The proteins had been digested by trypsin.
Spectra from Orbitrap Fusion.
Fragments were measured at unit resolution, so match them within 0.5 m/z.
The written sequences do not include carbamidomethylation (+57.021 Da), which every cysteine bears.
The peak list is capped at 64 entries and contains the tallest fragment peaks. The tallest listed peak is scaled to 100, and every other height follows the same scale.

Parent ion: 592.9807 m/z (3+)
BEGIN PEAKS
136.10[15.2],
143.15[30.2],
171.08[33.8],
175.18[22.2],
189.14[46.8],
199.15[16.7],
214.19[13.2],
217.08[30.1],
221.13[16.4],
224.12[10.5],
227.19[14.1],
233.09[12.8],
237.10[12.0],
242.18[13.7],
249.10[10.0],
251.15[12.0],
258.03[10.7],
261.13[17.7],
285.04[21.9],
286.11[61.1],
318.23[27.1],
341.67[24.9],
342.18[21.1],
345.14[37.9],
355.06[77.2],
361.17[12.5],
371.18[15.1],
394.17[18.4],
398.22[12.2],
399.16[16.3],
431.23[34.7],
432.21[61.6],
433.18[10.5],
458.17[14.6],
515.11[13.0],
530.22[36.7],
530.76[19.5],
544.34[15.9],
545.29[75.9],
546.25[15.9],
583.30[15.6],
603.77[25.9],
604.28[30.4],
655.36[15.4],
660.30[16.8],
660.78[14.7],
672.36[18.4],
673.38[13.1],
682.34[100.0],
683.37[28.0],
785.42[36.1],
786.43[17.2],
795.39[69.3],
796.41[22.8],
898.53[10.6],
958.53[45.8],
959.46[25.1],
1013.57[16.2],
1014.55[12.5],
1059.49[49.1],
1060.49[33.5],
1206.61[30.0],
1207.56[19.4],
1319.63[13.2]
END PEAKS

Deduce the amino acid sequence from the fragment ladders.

The neutral mass is 1775.920 Da for the 3+ precursor at m/z 592.9807.

y series read C-terminus first; origin at water plus a proton (19.018):
y1 175.18: +156.16 = R
y(n) 361.17: +185.99 = tentatively W, or A + D, or E + G, or S + V, order unknown
y(n) 432.21: +71.04 = A
y(n) 545.29: +113.08 = L/I
y(n) 682.34: +137.05 = H
y(n) 795.39: +113.05 = L/I
y(n) 958.53: +163.14 = Y
y(n) 1059.49: +100.96 = T
y(n) 1206.61: +147.12 = F
y(n) 1319.63: +113.02 = L/I
What remains between the final y ion and the whole peptide (MH+)? 457.30 = a gap, left open

Here is the b series, read from the N-terminus and starting from a proton (1.007):
b2 217.08: +216.07 = tentatively D + T, or E + S, order unknown
b3 345.14: +128.06 = K/Q
b4 458.17: +113.03 = L/I

Reading, N- to C-terminus: [gap 216.07](K/Q)LLFTYLHLA[gap 185.99]R (unresolved stretches are given as masses). L stands for leucine or isoleucine, which have the same mass.

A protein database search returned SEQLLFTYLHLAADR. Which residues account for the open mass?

- SE: calculated 216.075, observed 216.07
- AD: calculated 186.064, observed 185.99
Peptide mass: 1775.921 Da (calculated).

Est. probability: 0.99
Explained peaks:
175.18 → y1+ +R
361.17 → y3+ +AD
432.21 → y4+ +A
545.29 → y5+ +L
682.34 → y6+ +H
341.67 → y6++
795.39 → y7+ +L
398.22 → y7++
958.53 → y8+ +Y
1059.49 → y9+ +T
530.22 → y9++
1206.61 → y10+ +F
604.28 → y10++
1319.63 → y11+ +L
660.30 → y11++
217.08 → b2+ +SE
345.14 → b3+ +Q
458.17 → b4+ +L
286.11 → b5++ +L
199.15 → b2-H2O+
189.14 → a2+
136.10 → Y immonium
433.18 → y4+ 13C
546.25 → y5+ 13C
683.37 → y6+ 13C
796.41 → y7+ 13C
959.46 → y8+ 13C
1060.49 → y9+ 13C
1207.56 → y10+ 13C